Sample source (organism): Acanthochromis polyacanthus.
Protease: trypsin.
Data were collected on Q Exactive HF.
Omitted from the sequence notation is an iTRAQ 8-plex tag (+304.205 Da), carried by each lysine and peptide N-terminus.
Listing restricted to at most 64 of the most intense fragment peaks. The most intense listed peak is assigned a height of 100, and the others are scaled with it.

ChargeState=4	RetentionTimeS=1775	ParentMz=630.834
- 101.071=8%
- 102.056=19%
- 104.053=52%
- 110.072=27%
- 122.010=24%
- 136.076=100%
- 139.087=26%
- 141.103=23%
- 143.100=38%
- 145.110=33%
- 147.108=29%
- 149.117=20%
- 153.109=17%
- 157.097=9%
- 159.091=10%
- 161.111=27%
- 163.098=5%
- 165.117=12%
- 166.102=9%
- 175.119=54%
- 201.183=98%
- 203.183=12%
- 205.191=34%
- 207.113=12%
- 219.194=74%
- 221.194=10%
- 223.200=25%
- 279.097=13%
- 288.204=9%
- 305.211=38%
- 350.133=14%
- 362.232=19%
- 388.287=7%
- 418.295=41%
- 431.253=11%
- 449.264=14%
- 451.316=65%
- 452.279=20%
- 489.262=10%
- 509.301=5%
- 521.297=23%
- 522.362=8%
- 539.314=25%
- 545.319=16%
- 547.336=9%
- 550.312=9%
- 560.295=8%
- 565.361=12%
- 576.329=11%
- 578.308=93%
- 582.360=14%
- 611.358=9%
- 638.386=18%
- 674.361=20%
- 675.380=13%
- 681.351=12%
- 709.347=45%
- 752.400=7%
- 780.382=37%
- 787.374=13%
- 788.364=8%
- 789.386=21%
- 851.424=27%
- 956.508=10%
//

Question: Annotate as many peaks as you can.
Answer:
102.056 → E immonium
104.053 → M immonium
136.076 → Y immonium
159.091 → W immonium
175.119 → y1
288.204 → y2
305.211 → whole tag
350.133 → int AYD
362.232 → b1
431.253 → b2-H2O
449.264 → b2
545.319 → y4
550.312 → a3
560.295 → b3-H2O
578.308 → b3
611.358 → y7++
674.361 → y5
681.351 → a4
709.347 → b4
780.382 → b5
789.386 → y6
851.424 → b6

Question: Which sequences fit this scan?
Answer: GSEMAAYDAVKDEAWLR
Probability correct: 0.90

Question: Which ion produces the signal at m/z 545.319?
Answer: That's y4 at m/z 545.319, in other words the last 4 residues (AWLR), charge 1+.

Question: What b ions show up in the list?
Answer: b1, b2, b3, b4, b5 and b6.

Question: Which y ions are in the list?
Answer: y1, y2, y4, y5, y6 and y7.